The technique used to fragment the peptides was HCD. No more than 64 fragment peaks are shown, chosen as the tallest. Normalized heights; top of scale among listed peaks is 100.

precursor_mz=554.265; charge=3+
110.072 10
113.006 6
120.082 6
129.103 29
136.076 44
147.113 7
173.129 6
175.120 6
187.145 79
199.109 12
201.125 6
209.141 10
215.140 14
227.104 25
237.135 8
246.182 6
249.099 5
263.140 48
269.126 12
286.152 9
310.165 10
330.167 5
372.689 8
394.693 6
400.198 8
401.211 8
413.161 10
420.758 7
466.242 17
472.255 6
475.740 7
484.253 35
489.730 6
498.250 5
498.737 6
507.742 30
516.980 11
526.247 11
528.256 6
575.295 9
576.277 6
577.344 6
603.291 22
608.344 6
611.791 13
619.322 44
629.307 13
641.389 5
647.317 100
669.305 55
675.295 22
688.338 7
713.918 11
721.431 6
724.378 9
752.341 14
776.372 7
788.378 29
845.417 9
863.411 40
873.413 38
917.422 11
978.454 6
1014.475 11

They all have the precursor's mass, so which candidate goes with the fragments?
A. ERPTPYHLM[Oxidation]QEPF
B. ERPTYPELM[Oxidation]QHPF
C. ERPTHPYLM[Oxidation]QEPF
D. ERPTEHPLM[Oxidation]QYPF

Which one? B, ERPTYPELM[Oxidation]QHPF. Matching the b and y ions to the spectrum gives 5 for A, 14 for B, 3 for C and 3 for D.

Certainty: 99%
What each peak is:
Imm-H: 110.072
Imm-F: 120.082
Imm-Y: 136.076
internal PT: 199.109
internal PE: 227.104
y2: 263.140
b2-NH3: 269.126
b2: 286.152
b6 2+: 372.689
y6 2+: 394.693
y3: 400.198
internal M[Oxidation]QH: 413.161
b4-H2O: 466.242
y8-CH4SO 2+: 475.740
b4: 484.253
y8-H2O 2+: 498.737
y8 2+: 507.742
internal LM[Oxidation]QH: 526.247
y4: 528.256
a5: 619.322
b5-H2O: 629.307
b5: 647.317
y5: 675.295
y6-CH4SO: 724.378
internal PELM[Oxidation]QH: 752.341
y6: 788.378
a7: 845.417
b7: 873.413
y7: 917.422
y8: 1014.475